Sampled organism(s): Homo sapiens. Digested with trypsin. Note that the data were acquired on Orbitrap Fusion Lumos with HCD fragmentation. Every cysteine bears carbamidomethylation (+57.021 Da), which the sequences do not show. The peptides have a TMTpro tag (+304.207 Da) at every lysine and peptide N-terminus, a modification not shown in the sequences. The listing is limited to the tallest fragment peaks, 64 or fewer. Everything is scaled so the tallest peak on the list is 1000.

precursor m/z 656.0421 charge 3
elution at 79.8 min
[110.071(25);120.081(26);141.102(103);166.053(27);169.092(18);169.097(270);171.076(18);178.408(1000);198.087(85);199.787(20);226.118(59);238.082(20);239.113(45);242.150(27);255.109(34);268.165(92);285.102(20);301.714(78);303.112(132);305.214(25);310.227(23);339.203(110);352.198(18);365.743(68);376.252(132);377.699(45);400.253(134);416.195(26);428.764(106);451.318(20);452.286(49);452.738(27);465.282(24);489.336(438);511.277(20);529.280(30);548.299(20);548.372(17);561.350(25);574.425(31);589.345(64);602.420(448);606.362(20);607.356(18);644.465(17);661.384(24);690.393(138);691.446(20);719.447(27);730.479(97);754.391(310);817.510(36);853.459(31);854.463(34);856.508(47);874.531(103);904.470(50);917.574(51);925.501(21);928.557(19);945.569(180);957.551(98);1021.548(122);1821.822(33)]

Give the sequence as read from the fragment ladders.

Precursor record: m/z 656.0421 | charge 3+ | neutral mass 1965.104 Da.

y-ion series, C-terminus onward, starting at 19.018 (water plus a proton):
y1 166.053: +147.035 = M(+15.99)
y2 303.112: +137.059 = H
y3 416.195: +113.083 = L/I
y4 529.280: +113.085 = L/I
y6 754.391: +225.111 = maybe P + Q; order not shown
y7 853.459: +99.068 = V
y9 1021.548: +168.089 = maybe A + P; order not shown
Gap between the last y ion and the whole peptide (MH+): 944.56 = a gap, not read here

b ladder (N-terminus first), start = proton (1.007):
b1 376.252: +375.245 = A with the terminal +304.21
b2 489.336: +113.084 = L/I
b3 602.420: +113.084 = L/I
b4 730.479: +128.059 = Q
b5 817.510: +87.031 = S
b6 874.531: +57.021 = G
b7 945.569: +71.038 = A

What the steps support is ALLQSGA{168.089}V{225.111}LLHM(ox); they leave the rest open. Read L as L or I.

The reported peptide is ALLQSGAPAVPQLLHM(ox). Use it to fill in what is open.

168.089: PA, 168.090 by calculation
225.111: PQ, 225.111 by calculation
Whole peptide: calculated 1965.104 Da, measured 1965.104.

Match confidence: 99%
Assigned peaks: 110.071 is immonium H | 141.102 is int AP-CO | 166.053 is y1 | 169.097 is int AP | 226.118 is int PQ | 239.113 is y2-CH4SO | 242.150 is int LQ | 268.165 is int PAV | 285.102 is y2-H2O | 303.112 is y2 | 305.214 is cleaved tag | 339.203 is int PQL | 352.198 is y3-CH4SO | 376.252 is b1 | 377.699 is y6++ | 416.195 is y3 | 452.286 is int PQLL | 465.282 is y4-CH4SO | 489.336 is b2 | 511.277 is y9++ | 529.280 is y4 | 574.425 is a3 | 589.345 is int PQLLH | 602.420 is b3 | 606.362 is int PAVPQL | 690.393 is y6-CH4SO | 730.479 is b4 | 754.391 is y6 | 817.510 is b5 | 853.459 is y7 | 874.531 is b6 | 917.574 is a7 | 945.569 is b7 | 957.551 is y9-CH4SO | 1021.548 is y9